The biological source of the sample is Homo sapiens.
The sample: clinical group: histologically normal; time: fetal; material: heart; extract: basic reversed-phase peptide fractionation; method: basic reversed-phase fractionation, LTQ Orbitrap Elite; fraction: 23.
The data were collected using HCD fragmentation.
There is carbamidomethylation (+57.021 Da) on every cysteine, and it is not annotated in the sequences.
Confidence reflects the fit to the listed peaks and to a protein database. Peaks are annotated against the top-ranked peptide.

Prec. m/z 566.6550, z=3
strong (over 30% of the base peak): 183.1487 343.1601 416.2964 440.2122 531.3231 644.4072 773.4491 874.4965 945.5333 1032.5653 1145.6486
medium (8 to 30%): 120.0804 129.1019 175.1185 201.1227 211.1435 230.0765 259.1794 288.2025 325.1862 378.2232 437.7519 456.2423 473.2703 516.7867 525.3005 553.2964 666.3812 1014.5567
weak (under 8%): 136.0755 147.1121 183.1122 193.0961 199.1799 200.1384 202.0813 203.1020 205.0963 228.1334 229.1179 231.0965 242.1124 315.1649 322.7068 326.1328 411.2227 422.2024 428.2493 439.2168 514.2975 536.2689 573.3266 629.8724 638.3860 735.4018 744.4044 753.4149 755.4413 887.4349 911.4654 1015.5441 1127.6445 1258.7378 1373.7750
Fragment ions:
y(1)	175.12
internal LS-H2O	183.11
a(2)	183.15
y(3)-NH3++	200.14
internal LS	201.12
internal ND-CO	202.08
internal TE-CO	203.10
b(2)	211.14
internal LN	228.13
internal DL	229.12
internal ND	230.08
internal TE	231.10
y(2)	288.20
y(5)++	322.71
b(3)	325.19
internal LND	343.16
y(6)-H2O++	378.22
y(3)	416.30
b(4)-H2O	422.20
y(7)++	437.75
b(4)	440.21
internal LNDL	456.24
y(8)++	473.27
y(4)-NH3	514.30
y(9)++	516.79
a(5)	525.30
y(4)	531.32
b(5)-NH3	536.27
b(5)	553.30
y(10)++	573.33
y(11)++	629.87
a(6)	638.39
y(5)	644.41
b(6)	666.38
b(7)-H2O	735.40
y(13)++	744.40
b(7)	753.41
y(6)-H2O	755.44
y(6)	773.45
y(7)	874.50
y(8)	945.53
y(9)-H2O	1014.56
y(9)-NH3	1015.54
y(9)	1032.57
y(10)-H2O	1127.64
y(10)	1145.65
y(11)	1258.74
Match: PLNDLLSATELDKIR
Confidence: 99%
Other candidates: -
PTMs: none
Mass error: +4.2 ppm
Bond coverage: 13 of 14
Precursor neutral mass: 1696.943 Da